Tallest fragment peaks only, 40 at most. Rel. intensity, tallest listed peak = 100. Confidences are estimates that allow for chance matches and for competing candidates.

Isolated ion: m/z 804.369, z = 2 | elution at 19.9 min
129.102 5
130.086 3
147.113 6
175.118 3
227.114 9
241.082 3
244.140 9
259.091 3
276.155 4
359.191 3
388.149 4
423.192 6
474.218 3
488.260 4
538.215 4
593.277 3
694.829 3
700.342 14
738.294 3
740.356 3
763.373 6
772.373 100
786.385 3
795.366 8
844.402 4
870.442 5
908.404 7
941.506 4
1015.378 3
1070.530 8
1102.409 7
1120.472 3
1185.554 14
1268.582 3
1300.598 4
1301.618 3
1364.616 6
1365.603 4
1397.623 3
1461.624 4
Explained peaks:
y1-H2O	129.102
y1-NH3	130.086
y1	147.113
b2-NH3	227.114
b2	244.140
y2	276.155
y3-CH4SO	359.191
y3	423.192
y4-CH4SO	474.218
b4	488.260
y4	538.215
b11++	593.277
b6	700.342
y6	738.294
precursor-CH4SO++	772.373
precursor-H2O++	795.366
y8-CH4SO	844.402
b8	870.442
y8	908.404
b10	1070.530
y10	1120.472
b11	1185.554
b12-CH4SO	1268.582
y12-CH4SO	1300.598
y12	1364.616
b13-CH4SO	1397.623
b13	1461.624
ID: SRPFPDGLAEDM[+15.9949]EK
Confidence: 99%
Modifications: oxidation on M12; Share of listed intensity explained: 84%; Backbone bonds with an ion: 8 of 13; Precursor neutral mass: 1606.723 Da

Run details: Sampled organism(s): Scophthalmus maximus. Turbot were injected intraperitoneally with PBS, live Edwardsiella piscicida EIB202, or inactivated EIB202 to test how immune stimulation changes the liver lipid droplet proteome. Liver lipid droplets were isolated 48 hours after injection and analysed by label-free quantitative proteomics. The sample: material: liver lipid droplets; time: 48 hours post-injection; treatment: PBS injection (control). Proteolytic enzyme: trypsin. Run on Q Exactive HF, fragmented with HCD.